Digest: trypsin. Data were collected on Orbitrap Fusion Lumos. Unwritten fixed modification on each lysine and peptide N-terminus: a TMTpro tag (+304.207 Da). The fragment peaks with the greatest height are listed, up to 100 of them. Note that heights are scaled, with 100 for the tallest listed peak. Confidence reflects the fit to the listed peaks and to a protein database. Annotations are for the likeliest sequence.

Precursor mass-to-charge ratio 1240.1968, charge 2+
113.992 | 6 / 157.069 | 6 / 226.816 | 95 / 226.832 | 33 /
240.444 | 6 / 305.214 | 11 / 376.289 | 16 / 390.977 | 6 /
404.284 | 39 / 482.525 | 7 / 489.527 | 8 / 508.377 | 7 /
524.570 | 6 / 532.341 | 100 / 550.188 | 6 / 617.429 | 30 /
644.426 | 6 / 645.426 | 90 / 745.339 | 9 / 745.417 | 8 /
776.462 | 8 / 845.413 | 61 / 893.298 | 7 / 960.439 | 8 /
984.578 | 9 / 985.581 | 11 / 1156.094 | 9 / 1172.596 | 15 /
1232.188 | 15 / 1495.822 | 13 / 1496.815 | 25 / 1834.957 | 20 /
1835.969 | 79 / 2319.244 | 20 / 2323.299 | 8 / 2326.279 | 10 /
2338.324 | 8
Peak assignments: {"b2": 532.341, "b3": 645.426, "y7": 845.413, "b1": 404.284, "a3": 617.429, "y16": 1834.957, "a1": 376.289, "y10": 1172.596, "y13": 1495.822, "whole tag": 305.214, "b6 isotope": 985.581, "b6": 984.578, "y8": 960.439}
Sequence: VQIPQNPLILVDGSSYLYR
Certainty: 90%
Mods: only the fixed ones | Molecular formula: C108[13C]7H184N26[15N]2O32 | Calculated monoisotopic mass: 2478.3807 Da | Share of listed intensity explained: 52% | Bonds covered: 7 of 18 | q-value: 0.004 | Order not fixed by the main ion series: P4-N6, P7-I9, L10-V11, G13-R19